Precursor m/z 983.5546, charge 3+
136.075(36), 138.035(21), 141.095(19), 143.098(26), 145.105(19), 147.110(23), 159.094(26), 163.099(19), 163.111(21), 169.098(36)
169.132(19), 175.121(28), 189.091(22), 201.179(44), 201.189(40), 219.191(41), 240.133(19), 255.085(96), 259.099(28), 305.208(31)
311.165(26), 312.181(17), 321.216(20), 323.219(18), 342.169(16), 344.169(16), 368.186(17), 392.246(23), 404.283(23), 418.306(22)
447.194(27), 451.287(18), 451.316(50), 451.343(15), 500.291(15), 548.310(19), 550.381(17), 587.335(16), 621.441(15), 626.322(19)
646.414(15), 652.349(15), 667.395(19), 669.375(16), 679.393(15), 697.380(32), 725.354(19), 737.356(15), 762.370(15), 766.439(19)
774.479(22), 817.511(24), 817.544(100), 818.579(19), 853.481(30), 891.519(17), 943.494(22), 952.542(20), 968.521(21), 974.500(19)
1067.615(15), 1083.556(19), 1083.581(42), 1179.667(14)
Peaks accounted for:
451.32 y(1) +K[iTRAQ8plex]
550.38 y(2) +V
817.54 y(5) +PVA
392.25 b(1) +[iTRAQ8plex]-S
697.38 b(4) +FSA
853.48 b(6) +VG
952.54 b(7) +V
Putative IDs:
#1 [iTRAQ8plex]-SFSAVGVDPAIM[Oxidation]GVGPAAAIPVAVK[iTRAQ8plex] [good, 90%]
Modifications: an iTRAQ 8-plex tag on the N-terminus, oxidation on M12 and an iTRAQ 8-plex tag on K25
Monoisotopic mass: 2947.6666 Da
Bonds covered: 7 of 24
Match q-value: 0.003
Order not fixed by the main ion series: F2-A4, V5-G6, D8-I20, P21-A23

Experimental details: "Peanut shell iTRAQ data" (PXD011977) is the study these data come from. Taxonomy: Arachis hypogaea. Conditions of this sample: run type: fraction series; material: shell; extract: high-pH reversed-phase peptide fraction; itraq channels: mixed treatment conditions. Proteins were proteolysed with trypsin. These spectra were measured on TripleTOF 5600.